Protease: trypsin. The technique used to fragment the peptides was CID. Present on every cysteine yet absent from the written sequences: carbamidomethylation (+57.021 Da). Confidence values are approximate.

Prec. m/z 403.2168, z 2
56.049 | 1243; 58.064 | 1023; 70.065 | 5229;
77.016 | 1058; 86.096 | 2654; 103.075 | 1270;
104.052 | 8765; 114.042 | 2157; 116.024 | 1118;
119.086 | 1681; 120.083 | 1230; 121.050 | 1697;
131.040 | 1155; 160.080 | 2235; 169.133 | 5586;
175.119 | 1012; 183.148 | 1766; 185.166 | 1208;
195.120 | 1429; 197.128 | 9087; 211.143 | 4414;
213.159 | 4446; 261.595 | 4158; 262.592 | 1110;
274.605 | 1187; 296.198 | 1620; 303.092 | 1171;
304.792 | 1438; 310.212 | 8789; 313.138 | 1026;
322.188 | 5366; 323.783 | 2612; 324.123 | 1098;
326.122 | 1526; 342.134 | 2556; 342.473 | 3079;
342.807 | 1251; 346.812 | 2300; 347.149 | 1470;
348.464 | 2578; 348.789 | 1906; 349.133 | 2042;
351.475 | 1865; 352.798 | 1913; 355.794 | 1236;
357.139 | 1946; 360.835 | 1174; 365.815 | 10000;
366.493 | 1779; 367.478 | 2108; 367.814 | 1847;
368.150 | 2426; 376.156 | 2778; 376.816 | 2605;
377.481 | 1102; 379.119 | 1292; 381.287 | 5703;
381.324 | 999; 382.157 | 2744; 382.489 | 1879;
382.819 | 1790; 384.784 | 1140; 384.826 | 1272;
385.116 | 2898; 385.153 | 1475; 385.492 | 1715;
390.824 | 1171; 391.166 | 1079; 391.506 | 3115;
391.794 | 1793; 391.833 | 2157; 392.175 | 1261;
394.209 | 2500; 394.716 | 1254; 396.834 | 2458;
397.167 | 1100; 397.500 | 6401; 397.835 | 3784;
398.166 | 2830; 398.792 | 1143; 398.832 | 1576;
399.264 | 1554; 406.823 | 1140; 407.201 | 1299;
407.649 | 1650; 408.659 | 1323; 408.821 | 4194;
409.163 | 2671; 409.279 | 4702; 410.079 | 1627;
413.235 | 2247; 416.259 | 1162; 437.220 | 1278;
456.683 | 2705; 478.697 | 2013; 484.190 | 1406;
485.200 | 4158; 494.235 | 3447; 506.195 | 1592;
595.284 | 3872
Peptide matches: {"PLTGDFR": "likely"}
Peak identities:
imm P 70.07
imm L/I 86.10
imm F 120.08
y1 175.12
a2 183.15
b2 211.14
y2 322.19
p-18^2+ 394.21
y3 437.22
y4 494.24
y5 595.28